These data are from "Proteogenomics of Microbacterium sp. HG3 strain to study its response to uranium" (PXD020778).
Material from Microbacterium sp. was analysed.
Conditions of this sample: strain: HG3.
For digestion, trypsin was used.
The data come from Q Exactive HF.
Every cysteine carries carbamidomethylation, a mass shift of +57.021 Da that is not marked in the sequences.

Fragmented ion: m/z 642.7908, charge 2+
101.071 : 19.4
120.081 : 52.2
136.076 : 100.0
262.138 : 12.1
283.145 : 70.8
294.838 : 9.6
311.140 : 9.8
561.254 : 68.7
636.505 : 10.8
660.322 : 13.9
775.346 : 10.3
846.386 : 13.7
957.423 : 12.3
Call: YFQADVPSDDK
P(correct): 0.99
Elemental formula: C57H81N13O21; Bonds covered: 6 of 10; Residues whose order the peaks leave open: Y1-F2, P7-D9, D10-K11
Peak annotations:
* 101.071 = imm(Q)
* 120.081 = imm(F)
* 136.076 = imm(Y)
* 262.138 = y(2)
* 283.145 = a(2)
* 311.140 = b(2)
* 561.254 = y(5)
* 660.322 = y(6)
* 775.346 = y(7)
* 846.386 = y(8)
* 957.423 = y(9)-NH3